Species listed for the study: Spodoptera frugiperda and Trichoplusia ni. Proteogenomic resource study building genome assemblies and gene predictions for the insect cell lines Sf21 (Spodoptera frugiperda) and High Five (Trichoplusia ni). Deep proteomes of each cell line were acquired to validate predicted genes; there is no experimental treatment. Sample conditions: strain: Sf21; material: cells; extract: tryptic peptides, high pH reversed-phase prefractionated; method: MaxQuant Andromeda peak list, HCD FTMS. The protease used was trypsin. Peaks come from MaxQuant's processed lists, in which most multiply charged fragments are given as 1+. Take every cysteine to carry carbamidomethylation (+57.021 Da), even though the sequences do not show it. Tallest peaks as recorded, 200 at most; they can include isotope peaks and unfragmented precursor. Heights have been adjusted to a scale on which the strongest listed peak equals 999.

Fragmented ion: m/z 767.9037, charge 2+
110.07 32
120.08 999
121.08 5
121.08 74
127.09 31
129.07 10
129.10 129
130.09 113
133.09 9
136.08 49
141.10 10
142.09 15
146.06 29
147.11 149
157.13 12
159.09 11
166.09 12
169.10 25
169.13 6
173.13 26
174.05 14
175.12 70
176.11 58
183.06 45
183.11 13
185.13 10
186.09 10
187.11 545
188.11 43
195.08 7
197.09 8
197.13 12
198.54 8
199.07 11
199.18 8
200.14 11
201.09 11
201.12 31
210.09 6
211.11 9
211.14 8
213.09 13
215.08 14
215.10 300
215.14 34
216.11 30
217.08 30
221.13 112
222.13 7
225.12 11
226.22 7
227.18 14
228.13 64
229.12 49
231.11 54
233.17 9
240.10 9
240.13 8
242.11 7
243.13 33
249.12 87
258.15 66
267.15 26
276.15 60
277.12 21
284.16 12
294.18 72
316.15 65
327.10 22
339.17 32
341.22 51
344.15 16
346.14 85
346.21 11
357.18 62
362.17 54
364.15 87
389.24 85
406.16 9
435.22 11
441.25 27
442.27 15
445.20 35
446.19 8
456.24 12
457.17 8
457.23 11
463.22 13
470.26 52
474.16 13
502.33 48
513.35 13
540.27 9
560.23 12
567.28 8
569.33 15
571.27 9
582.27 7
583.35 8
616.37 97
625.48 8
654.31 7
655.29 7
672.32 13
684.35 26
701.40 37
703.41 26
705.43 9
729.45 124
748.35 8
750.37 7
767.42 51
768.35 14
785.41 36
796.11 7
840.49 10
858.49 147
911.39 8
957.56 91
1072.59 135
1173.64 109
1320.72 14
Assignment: DVFTDVEINLLEK
Chance of being right: 99%
Theoretical neutral mass: 1533.7926 Da; Matched intensity: 78%; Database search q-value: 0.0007; Order not fixed by the main ion series: D1-V2
Peak annotations:
imm F	120.08
a2+	187.11
b2+	215.10
y1+	147.11
y7+	858.49
y9+	1072.59
y1-H2O+	129.10
y6+	729.45
y1-NH3+	130.09
internal-FT-CO	221.13
y10+	1173.64
y5+	616.37
y8+	957.56
internal-FTD	364.15
internal-FT	249.12
internal-FTD-H2O	346.14
y3+	389.24
imm F isotope	121.08
y2-H2O+	258.15
internal-TDV	316.15
internal-IN	228.13
internal-EIN	357.18
y2+	276.15
b3+	362.17
internal-FT-H2O	231.11
internal-EINL	470.26
internal-INL	341.22
internal-VE	229.12
y4+	502.33
a2+ isotope	188.11
internal-EI-CO	215.14
internal-EI	243.13
internal-EIN-H2O	339.17
internal-VE-CO	201.12
b2+ isotope	216.11
internal-TD	217.08
internal-DVE	344.15
internal-LL	227.18
y11+	1320.72
b4+	463.22
b5-H2O+	560.23
internal-VEIN	456.24
internal-TD-H2O	199.07
internal-EI-H2O	225.12
a4+	435.22
internal-IN-CO	200.14
y7-H2O+	840.49
internal-VE-H2O	211.11
b2-H2O+	197.09
internal-LL-CO	199.18
internal-FT-CO isotope	222.13